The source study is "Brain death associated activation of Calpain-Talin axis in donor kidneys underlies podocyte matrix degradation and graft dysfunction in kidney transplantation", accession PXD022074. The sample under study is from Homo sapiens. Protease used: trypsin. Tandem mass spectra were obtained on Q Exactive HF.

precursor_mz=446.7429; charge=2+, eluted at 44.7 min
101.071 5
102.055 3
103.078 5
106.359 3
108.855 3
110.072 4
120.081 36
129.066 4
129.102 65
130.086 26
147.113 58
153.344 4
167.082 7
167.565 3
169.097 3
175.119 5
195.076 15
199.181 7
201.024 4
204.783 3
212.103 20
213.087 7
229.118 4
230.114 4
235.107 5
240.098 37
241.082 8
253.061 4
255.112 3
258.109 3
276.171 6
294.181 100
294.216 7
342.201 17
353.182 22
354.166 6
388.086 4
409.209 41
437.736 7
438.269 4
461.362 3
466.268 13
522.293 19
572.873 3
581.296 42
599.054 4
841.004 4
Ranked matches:
* QELIDFK | 0.80
* QELLDFK | 0.20
Precursor neutral mass: 891.471 Da
Peak assignments, assuming the first: y2 (294.181); y1-H2O (129.102); y1 (147.113); b5-H2O (581.296); y3 (409.209); b2-H2O (240.098); imm F (120.081); y1-NH3 (130.086); b3-H2O (353.182); y4 (522.293); int(LID) (342.201); b4-H2O (466.268); b2-NH3 (241.082); precursor-H2O++ (437.736); y2-H2O (276.171); b3-NH3 (354.166); a1 (101.071); int(ID) (229.118); a2 (230.114); imm E (102.055); b2 (258.109)